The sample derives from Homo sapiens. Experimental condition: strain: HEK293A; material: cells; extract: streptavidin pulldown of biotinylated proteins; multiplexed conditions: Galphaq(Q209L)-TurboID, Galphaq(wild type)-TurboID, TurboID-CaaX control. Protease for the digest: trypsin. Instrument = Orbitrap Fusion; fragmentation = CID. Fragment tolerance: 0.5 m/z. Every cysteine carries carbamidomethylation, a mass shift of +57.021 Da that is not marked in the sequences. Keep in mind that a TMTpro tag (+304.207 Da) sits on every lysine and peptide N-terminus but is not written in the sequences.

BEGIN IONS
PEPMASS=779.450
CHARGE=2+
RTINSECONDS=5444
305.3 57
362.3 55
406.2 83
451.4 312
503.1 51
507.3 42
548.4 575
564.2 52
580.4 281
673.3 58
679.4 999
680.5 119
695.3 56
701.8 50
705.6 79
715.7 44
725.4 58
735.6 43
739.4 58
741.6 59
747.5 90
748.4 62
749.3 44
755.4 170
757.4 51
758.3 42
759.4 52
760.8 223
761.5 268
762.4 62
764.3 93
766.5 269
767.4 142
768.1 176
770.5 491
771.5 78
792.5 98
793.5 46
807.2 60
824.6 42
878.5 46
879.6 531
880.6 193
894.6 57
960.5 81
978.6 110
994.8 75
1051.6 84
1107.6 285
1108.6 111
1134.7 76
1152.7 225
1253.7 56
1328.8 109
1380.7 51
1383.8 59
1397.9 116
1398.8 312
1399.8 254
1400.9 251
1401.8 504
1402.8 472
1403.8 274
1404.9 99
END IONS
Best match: TTGDISVEK [0.99]
Mods: only the fixed ones; Chemical formula: C55[13C]14H118N12[15N]4O23; Bonds covered: 6 of 8; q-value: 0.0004; Protein: Serine/threonine-protein kinase N1 (PKN1, Q16512); Organism: Homo sapiens; Measured neutral mass: 1556.885 Da
Fragment assignments: y1 +K (451.4); y2 +E (580.4); y4 +SV (766.5); y5 +I (879.6); y7 +GD (1051.6); y8 +T (1152.7); b1 +T (406.2); b2 +T (507.3); b5 +GDI (792.5); b7 +SV (978.6); b8 +E (1107.6); y8-H2O (1134.7); b7-H2O (960.5); y3 or b4 (679.4); precursor-H2O(2+) (770.5); y4 isotope (767.4); b5 isotope (793.5); y5 isotope (880.6); b8 isotope (1108.6)